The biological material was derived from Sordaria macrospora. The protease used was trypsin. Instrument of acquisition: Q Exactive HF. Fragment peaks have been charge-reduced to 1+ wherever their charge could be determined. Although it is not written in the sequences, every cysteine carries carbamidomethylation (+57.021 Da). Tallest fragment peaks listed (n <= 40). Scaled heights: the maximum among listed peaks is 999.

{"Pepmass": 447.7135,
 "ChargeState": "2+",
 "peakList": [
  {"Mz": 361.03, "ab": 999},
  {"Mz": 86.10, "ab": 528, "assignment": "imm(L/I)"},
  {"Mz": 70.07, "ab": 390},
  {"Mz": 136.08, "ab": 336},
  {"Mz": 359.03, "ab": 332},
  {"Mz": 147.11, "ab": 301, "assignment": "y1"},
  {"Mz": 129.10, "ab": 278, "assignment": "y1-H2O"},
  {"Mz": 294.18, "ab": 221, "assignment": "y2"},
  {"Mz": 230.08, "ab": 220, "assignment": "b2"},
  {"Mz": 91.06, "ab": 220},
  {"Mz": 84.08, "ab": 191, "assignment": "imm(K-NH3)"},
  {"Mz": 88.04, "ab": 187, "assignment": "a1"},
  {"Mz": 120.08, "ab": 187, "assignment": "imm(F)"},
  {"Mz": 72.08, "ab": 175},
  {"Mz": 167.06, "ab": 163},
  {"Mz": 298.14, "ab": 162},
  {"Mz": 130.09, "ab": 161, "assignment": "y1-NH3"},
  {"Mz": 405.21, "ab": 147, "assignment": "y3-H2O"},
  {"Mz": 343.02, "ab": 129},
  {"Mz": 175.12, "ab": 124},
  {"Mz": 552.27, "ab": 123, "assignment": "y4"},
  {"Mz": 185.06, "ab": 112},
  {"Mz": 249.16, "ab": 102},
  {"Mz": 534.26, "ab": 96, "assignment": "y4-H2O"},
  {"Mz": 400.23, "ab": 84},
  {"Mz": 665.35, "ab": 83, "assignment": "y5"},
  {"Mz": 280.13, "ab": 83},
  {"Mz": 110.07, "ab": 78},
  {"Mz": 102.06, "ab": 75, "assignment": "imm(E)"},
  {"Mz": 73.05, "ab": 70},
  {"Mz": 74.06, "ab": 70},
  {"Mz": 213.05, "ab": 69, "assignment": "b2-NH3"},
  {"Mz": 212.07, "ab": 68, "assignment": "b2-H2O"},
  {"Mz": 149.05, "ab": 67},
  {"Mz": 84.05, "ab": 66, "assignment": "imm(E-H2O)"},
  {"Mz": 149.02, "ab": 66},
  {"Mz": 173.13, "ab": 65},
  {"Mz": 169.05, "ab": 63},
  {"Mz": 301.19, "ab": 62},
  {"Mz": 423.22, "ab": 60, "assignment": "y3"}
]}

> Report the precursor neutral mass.
893.412 Da, found by subtracting 1.00728 from the m/z and multiplying the difference by 2.

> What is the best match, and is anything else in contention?
DNIEEFK
Reliability: 0.99
Lower-ranked matches: none

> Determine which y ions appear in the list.
y1, y2, y3, y4 and y5.

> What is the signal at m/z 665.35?
The peak at m/z 665.35 is y5: the last 5 residues (IEEFK), charge 1+.